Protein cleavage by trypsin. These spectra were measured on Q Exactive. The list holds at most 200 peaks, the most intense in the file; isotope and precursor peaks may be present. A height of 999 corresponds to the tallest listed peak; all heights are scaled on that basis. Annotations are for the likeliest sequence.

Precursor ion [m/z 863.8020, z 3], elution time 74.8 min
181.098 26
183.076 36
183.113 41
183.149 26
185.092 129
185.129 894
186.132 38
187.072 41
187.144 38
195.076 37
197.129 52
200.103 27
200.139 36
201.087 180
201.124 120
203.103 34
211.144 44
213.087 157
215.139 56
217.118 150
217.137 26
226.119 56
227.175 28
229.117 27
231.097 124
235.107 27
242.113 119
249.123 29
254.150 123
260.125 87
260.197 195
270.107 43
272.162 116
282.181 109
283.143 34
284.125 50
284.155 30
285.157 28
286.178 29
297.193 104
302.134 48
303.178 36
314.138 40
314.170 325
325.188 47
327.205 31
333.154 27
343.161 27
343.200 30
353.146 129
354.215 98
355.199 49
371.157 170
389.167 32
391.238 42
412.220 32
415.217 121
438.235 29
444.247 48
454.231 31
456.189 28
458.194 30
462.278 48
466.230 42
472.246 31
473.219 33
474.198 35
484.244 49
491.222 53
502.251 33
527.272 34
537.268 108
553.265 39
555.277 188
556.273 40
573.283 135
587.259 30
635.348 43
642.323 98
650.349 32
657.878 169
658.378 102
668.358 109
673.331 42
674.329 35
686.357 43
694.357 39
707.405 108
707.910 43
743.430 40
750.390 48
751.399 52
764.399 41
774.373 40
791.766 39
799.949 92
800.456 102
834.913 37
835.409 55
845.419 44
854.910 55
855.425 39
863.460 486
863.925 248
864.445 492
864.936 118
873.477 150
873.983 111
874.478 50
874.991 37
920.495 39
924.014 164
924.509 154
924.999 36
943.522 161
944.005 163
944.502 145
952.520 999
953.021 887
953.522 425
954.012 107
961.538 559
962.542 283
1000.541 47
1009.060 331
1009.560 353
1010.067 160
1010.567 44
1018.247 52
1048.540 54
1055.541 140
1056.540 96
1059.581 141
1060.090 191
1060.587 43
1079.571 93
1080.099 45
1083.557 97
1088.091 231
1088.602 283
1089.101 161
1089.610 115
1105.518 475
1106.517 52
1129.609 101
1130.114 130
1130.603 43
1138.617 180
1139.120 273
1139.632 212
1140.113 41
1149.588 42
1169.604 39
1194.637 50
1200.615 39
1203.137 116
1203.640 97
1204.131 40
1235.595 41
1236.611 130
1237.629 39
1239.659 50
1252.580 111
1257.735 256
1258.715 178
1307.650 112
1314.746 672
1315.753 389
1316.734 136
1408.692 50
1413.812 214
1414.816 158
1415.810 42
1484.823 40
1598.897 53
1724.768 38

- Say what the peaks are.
  260.197 is y2 +LK, 391.238 is y3 +M, 462.278 is y4 +A, 751.399 is y7 +STT, 961.538 is y9 +PL, 1257.735 is y12 +PAK, 1314.746 is y13 +G, 657.878 is y13^2, 1413.812 is y14 +V, 707.405 is y14^2, 1598.897 is y16 +NA, 799.949 is y16^2, 873.477 is y17^2 +F, 924.014 is y18^2 +T, 952.520 is y19^2 +G, 1009.060 is y20^2 +L, 1059.581 is y21^2 +T, 1088.091 is y22^2 +G, 1138.617 is y23^2 +T, 1203.137 is y24^2 +E, 185.129 is b2 +LA, 314.170 is b3 +E, 415.217 is b4 +T, 472.246 is b5 +G, 573.283 is b6 +T, 943.522 is y9-H2O, 944.005 is y19-NH3^2, 1000.541 is y20-NH3^2, 1079.571 is y22-NH3^2, 1129.609 is y23-H2O^2, 1194.637 is y24-NH3^2, 454.231 is b5-H2O, 555.277 is b6-H2O, 668.358 is b7-H2O, 286.178 is a3, 444.247 is a5, 183.076 is internal AE-H2O, 183.113 is internal LS-H2O, 183.149 is internal PL-CO, 185.092 is internal TT-H2O, 187.144 is internal TL-CO, 197.129 is internal TL-H2O, 200.139 is internal AK, 201.087 is internal AE, 201.124 is internal LS, 203.103 is internal TT, 211.144 is internal PL, 213.087 is internal ET-H2O, 215.139 is internal TL, 226.119 is internal GPA, 231.097 is internal ET, 242.113 is internal TGT-H2O, 249.123 is internal TF, 254.150 is internal VGP, 260.125 is internal TGT, 272.162 is internal GTL, 284.125 is internal AET-H2O, 285.157 is internal NAV, 297.193 is internal PAK, 302.134 is internal AET, 325.188 is internal AVGP, 333.154 is internal FNA, 354.215 is internal GPAK, 389.167 is internal ETGT, 186.132 is b2 13C, 658.378 is y13^2 13C, 707.910 is y14^2 13C, 800.456 is y16^2 13C, 873.983 is y17^2 13C, 874.478 is y17^2 13C2, 924.509 is y18^2 13C, 944.502 is y19-NH3^2 13C, 953.021 is y19^2 13C, 953.522 is y19^2 13C2, 962.542 is y9 13C, 1009.560 is y20^2 13C, 1010.067 is y20^2 13C2, 1010.567 is y20^2 13C3, 1060.090 is y21^2 13C, 1060.587 is y21^2 13C2, 1088.602 is y22^2 13C, 1089.101 is y22^2 13C2, 1089.610 is y22^2 13C3, 1130.114 is y23-H2O^2 13C, 1139.120 is y23^2 13C, 1203.640 is y24^2 13C, 1315.753 is y13 13C, 1414.816 is y14 13C, 1415.810 is y14 13C2

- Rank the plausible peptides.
  LAETGTLGTFNAVGPAKPLSTTAMLK
Probability: 99%

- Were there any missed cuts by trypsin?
  No.

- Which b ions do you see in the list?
  b2, b3, b4, b5 and b6.

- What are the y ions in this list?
  y2, y3, y4, y7, y9, y12, y13, y14, y16, y17, y18, y19, y20, y21, y22, y23 and y24.